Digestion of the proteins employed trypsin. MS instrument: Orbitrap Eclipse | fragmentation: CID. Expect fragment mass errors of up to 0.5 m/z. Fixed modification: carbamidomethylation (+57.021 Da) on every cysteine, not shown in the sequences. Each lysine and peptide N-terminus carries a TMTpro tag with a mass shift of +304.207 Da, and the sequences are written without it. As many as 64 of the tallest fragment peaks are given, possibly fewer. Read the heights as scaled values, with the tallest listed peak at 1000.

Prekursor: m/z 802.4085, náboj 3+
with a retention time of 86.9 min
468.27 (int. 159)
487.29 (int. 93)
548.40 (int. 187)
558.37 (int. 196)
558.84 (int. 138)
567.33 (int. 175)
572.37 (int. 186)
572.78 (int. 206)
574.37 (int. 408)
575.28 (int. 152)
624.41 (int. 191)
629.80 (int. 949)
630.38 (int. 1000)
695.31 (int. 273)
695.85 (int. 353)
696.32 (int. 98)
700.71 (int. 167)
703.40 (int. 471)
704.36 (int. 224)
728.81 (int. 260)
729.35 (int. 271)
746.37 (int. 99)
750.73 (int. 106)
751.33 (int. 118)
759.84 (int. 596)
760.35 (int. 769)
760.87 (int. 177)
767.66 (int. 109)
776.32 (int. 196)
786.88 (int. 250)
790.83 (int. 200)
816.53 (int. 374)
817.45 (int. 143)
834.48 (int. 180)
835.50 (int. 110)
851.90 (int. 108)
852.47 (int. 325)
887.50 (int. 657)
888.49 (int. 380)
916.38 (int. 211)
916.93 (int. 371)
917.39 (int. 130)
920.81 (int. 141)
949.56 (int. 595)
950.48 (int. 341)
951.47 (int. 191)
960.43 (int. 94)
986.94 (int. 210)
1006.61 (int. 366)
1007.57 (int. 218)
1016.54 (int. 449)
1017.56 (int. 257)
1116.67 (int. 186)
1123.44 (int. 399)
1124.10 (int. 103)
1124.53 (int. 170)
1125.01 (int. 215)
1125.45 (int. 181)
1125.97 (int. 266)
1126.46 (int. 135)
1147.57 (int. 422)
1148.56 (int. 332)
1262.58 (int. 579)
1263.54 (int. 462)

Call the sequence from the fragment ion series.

The precursor ion at m/z 802.4085 carries charge 3+, so its neutral mass is 2404.204 Da.

y ladder, starting at 19.018 for water plus a proton, read from the C-terminus:
y? 487.29: +468.27 = a stretch of undetermined residues
y? 574.37: +87.08 = S
y? 703.40: +129.03 = E
y? 816.53: +113.13 = L/I
y? 887.50: +70.97 = A
y? 1016.54: +129.04 = E
y? 1147.57: +131.03 = M
y? 1262.58: +115.01 = D
From the final y ion to the whole peptide (MH+): 1142.63 = a stretch of undetermined residues

b-ion series, N-terminus onward, starting at 1.007 (a proton):
b1 468.27: +467.26 = Y with the terminal +304.21
b2 567.33: +99.06 = V
b3 624.41: +57.08 = G
b5 834.48: +210.07 = a mass that would fit L/I + P
b6 949.56: +115.08 = D
b7 1006.61: +57.05 = G

From b 1006.61, y 1262.58 and the neutral mass: 137.03 = H

Together the steps give YVG<gap 210.07>DGHDMEALES<gap 468.27>, with each open stretch written as its mass. Any L could be I.

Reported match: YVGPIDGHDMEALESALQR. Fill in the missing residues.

The gap of 210.07 is PI, calculated 210.137.
The gap of 468.27 is ALQR, calculated 468.281.
Whole peptide: calculated 2404.202 Da, measured 2404.204.

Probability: 99%
Ion assignments: 468.27 [b1], 487.29 [y4], 567.33 [b2], 572.37 [b8^2], 574.37 [y5], 575.28 [y5+i], 624.41 [b3], 629.80 [b9^2], 695.31 [b10^2], 703.40 [y6], 704.36 [y6+i], 729.35 [y13^2], 760.35 [b11^2], 816.53 [y7], 817.45 [y7+i], 834.48 [b5], 835.50 [b5+i], 851.90 [b13^2], 887.50 [y8], 888.49 [y8+i], 916.93 [b14^2], 949.56 [b6], 950.48 [b6+i], 1006.61 [b7], 1007.57 [b7+i], 1016.54 [y9], 1017.56 [y9+i], 1147.57 [y10], 1148.56 [y10+i], 1262.58 [y11], 1263.54 [y11+i]